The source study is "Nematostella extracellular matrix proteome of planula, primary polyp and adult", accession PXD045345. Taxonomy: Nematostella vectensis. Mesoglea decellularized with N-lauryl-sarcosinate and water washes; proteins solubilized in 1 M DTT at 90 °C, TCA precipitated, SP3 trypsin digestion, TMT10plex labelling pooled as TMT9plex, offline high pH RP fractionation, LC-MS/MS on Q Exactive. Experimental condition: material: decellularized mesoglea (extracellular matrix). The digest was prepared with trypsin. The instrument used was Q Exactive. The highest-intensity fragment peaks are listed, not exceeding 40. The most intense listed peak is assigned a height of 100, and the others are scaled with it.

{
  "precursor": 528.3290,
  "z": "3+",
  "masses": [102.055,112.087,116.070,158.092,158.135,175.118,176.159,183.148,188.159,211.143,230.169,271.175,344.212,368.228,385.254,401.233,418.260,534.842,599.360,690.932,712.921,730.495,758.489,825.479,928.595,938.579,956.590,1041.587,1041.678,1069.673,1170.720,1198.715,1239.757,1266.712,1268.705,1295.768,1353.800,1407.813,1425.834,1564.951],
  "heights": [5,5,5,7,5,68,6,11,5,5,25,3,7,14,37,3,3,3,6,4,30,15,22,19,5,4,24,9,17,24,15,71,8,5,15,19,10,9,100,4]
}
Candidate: (tmt)-NGK(tmt)PTIEPIR
ID confidence: 99%
Mods: a TMT 6/10/11-plex tag on the N-terminus and a TMT 6/10/11-plex tag on K3
Chemical formula: C65[13C]8H125N17[15N]2O19
Mass error: +2.7 ppm
Backbone bonds with an ion: 8 of 9
From protein: Metalloendopeptidase (NEMVEDRAFT_v1g109423, A7S8W2)
Observed mass: 1581.965 Da
Matched peaks: {"1198.715": "b7", "175.118": "y1", "385.254": "y3", "230.169": "cleaved tag", "956.590": "b5", "1069.673": "b6", "758.489": "b3", "825.479": "y7", "1295.768": "b8", "1041.678": "a6", "730.495": "a3", "1170.720": "a7", "368.228": "y3-NH3", "183.148": "int(PI-CO)", "1239.757": "y9", "158.092": "y1-NH3", "344.212": "b1", "211.143": "int(PI)", "928.595": "a5", "112.087": "Imm-R-NH3", "102.055": "Imm-E", "938.579": "b5-H2O", "271.175": "y2-NH3", "401.233": "b2"}